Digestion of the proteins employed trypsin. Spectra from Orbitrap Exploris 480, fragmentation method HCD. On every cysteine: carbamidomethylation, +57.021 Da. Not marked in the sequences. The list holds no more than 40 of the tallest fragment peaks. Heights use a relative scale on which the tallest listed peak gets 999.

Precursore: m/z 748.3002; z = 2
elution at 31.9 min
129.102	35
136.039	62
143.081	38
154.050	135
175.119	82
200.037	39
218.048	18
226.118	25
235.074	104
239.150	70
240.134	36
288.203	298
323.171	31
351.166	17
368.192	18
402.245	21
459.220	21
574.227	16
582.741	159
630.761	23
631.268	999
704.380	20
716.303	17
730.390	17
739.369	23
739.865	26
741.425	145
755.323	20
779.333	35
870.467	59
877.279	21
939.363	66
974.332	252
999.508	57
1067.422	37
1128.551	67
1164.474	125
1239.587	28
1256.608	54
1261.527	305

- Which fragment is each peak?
  175.119 is y1, 288.203 is y2, 779.333 is y6, 939.363 is y7, 1067.422 is y8, 1164.474 is y9, 582.741 is y9++, 1261.527 is y10, 631.268 is y10++, 235.074 is b2, 574.227 is y9-NH3++, 716.303 is precursor-CH4SO++, 226.118 is PQ internal, 323.171 is PPQ internal

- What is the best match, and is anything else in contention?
  SM(ox)PPQCSCEDIR (confidence 99%)

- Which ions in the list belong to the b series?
  b2.